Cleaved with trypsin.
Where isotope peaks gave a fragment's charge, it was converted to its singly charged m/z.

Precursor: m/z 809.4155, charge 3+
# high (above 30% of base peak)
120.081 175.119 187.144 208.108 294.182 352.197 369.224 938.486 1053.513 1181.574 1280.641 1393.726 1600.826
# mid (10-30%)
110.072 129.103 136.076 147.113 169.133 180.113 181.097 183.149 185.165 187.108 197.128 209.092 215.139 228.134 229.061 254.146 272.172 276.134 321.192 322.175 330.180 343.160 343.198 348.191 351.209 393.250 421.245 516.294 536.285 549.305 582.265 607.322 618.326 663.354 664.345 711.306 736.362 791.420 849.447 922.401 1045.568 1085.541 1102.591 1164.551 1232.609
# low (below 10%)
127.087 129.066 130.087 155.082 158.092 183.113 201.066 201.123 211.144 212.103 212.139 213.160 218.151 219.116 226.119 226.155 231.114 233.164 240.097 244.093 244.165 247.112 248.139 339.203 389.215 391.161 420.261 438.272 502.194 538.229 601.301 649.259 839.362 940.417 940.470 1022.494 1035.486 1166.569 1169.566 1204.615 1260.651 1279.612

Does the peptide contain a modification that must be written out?
No.

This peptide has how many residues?
The peptide has 25 residues.

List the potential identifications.
GSHGSGVEQTILSAGPVLEAFGNAK, near certain

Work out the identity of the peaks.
[(110.072, "imm. H"), (120.081, "imm. F"), (129.103, "y1-H2O"), (130.087, "y1-NH3"), (147.113, "y1"), (201.123, "y2-NH3"), (218.151, "y2"), (389.215, "y4"), (536.285, "y5"), (582.265, "b7"), (607.322, "y6"), (711.306, "b8"), (736.362, "y7"), (839.362, "b9"), (849.447, "y8"), (922.401, "b10-H2O"), (940.417, "b10"), (1035.486, "b11-H2O"), (1045.568, "y10"), (1102.591, "y11"), (1166.569, "b12"), (1260.651, "y13")]

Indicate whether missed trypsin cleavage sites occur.
None present.

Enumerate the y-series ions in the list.
y1, y2, y4, y5, y6, y7, y8, y10, y11 and y13.